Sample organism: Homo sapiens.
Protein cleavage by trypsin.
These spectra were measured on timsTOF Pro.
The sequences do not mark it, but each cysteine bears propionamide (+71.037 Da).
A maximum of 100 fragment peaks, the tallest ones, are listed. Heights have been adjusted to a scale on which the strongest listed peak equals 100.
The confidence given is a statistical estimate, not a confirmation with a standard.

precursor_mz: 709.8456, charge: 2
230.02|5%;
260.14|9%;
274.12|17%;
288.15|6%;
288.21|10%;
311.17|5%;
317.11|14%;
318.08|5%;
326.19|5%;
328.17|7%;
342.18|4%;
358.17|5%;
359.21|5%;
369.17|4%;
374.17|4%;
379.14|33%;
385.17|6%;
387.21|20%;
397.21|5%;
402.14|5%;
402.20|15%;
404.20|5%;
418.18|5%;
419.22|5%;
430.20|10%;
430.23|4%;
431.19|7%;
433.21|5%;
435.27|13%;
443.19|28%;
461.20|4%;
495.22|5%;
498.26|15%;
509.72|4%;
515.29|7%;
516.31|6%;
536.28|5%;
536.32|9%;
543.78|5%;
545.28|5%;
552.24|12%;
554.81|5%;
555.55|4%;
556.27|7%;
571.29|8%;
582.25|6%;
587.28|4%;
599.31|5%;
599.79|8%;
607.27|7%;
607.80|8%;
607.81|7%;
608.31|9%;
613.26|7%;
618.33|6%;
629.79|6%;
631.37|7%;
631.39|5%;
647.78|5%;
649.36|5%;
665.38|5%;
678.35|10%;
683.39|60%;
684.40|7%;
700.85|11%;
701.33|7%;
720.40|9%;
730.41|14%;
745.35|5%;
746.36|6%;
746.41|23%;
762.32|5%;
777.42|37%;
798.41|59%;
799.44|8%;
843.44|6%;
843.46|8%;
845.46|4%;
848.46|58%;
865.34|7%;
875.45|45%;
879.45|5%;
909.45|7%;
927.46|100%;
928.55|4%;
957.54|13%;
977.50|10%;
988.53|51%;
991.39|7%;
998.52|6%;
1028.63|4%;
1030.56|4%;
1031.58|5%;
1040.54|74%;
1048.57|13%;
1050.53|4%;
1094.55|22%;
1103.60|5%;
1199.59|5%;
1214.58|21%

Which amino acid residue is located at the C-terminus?
That is arginine (R).

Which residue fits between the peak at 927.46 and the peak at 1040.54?
The spacing comes out at 113.08. That corresponds to leucine or isoleucine (L/I), residue mass 113.08.

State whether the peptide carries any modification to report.
No reportable modification.

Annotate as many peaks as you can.
288.21 = y2, 379.14 = b3, 435.27 = y3, 536.32 = y4, 607.80 = y9^2, 665.38 = y5-H2O, 683.39 = y5, 701.33 = p-NH3^2, 798.41 = y6, 909.45 = y7-H2O, 927.46 = y7, 1040.54 = y8, 1214.58 = y9

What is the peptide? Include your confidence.
GFCLEDFTFLR, high, 99%

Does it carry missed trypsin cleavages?
Zero missed sites.

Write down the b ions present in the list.
b3.